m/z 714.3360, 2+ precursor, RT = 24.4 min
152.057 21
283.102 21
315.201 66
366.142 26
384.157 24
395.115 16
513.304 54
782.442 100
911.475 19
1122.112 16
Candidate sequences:
1. EGNTDEPATPTPAK	90%
Theoretical neutral mass: 1426.6576 Da
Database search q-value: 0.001
Protein: Sec-independent protein translocase protein TatA (tatA, Q1LIB7)
Assignments: b3-H2O (283.102), y3 (315.201), b4-H2O (384.157), y5 (513.304), y8 (782.442), y9 (911.475)

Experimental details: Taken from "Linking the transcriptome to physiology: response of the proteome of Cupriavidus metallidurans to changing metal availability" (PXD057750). Derived from Cupriavidus metallidurans CH34. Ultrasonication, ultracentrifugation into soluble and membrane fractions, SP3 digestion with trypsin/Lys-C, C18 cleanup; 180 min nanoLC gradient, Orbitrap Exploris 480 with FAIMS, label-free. Experimental condition: medium: Tris-buffered mineral salt medium with sodium gluconate. Digestion protease: trypsin. Acquisition details: instrument Orbitrap Exploris 480, fragmentation HCD.